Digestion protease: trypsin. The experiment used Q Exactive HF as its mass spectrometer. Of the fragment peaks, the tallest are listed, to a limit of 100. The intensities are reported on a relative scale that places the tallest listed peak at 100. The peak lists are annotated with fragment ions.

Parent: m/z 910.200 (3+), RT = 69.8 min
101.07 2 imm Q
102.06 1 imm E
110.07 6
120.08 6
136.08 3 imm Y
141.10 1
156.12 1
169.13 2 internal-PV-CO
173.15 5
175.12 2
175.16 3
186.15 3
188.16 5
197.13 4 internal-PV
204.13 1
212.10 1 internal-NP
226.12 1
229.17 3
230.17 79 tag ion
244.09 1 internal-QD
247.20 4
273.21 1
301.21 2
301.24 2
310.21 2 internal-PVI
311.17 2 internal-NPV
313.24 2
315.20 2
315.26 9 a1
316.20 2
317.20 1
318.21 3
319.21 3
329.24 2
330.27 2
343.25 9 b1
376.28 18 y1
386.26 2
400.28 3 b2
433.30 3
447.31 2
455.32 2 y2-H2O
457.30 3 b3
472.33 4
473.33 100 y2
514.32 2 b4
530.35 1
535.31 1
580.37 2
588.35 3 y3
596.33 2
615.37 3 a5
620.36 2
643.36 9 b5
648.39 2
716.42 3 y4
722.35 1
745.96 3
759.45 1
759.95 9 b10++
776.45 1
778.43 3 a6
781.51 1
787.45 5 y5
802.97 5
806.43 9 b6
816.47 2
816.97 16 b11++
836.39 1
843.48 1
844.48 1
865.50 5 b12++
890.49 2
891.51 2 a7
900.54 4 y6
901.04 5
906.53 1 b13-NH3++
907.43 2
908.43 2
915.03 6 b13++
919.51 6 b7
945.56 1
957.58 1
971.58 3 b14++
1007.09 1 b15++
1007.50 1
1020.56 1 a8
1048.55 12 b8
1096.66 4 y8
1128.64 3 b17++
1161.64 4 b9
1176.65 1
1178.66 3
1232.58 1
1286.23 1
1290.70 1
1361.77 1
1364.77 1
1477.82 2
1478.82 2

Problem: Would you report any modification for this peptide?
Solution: Yes, report a TMT 6/10/11-plex tag on the N-terminus, a TMT 6/10/11-plex tag on K10 and a TMT 6/10/11-plex tag on K19.

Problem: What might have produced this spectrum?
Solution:
1. (tmt)-IGGGEYIELK(tmt)NPVIAQDPK(tmt) - very strong, 99%